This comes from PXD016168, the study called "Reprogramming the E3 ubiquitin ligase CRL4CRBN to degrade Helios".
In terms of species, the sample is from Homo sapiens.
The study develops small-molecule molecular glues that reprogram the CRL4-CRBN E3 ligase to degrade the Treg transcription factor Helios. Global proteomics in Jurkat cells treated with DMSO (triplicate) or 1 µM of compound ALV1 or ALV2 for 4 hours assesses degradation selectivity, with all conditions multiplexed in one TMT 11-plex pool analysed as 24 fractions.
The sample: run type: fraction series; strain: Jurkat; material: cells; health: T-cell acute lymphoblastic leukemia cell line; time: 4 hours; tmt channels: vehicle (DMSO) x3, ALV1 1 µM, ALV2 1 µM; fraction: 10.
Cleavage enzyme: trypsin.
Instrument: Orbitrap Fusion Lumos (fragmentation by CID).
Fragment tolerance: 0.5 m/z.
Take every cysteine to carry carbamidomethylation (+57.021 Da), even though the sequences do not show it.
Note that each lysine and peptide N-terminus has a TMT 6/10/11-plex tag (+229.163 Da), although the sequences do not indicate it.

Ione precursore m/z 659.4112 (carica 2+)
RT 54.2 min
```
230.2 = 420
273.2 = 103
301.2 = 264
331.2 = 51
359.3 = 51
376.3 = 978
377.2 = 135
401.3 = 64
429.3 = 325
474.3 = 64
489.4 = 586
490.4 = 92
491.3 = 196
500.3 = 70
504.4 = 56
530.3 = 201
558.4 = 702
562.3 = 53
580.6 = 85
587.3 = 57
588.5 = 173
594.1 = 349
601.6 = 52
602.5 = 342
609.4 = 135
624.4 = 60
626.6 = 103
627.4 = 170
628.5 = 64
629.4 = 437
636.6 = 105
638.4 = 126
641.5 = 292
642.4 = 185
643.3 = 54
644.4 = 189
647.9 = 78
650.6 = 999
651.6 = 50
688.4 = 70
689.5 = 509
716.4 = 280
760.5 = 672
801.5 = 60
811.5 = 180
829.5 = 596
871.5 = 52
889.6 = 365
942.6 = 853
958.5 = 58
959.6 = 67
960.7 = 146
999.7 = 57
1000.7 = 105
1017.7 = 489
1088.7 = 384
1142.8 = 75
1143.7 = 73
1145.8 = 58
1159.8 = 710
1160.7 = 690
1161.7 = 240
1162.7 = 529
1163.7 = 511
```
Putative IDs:
  AQEASLIK [99%]
Mods: only the fixed ones
Mass error: +0.7 ppm
Matched intensity: 59%
Bond coverage: 7 of 7
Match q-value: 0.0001
Protein: Centrosome-associated protein 350 (CEP350, Q5VT06)
Residues: 2085-2092
Protein's organism: Homo sapiens
Observed mass: 1316.808 Da
Residues whose order the peaks leave open: none
Peak annotations: 273.2: a1+; 301.2: b1+; 359.3: y1-NH3+; 376.3: y1+; 377.2: y1+ iso1; 401.3: a2+; 429.3: b2+; 489.4: y2+; 490.4: y2+ iso1; 530.3: a3+; 558.4: b3+; 602.5: y3+; 629.4: b4+; 650.6: p-H2O++; 688.4: a5+; 689.5: y4+; 716.4: b5+; 760.5: y5+; 801.5: a6+; 811.5: b6-H2O+; 829.5: b6+; 871.5: y6-H2O+; 889.6: y6+; 942.6: b7+; 999.7: y7-H2O+; 1000.7: y7-NH3+; 1017.7: y7+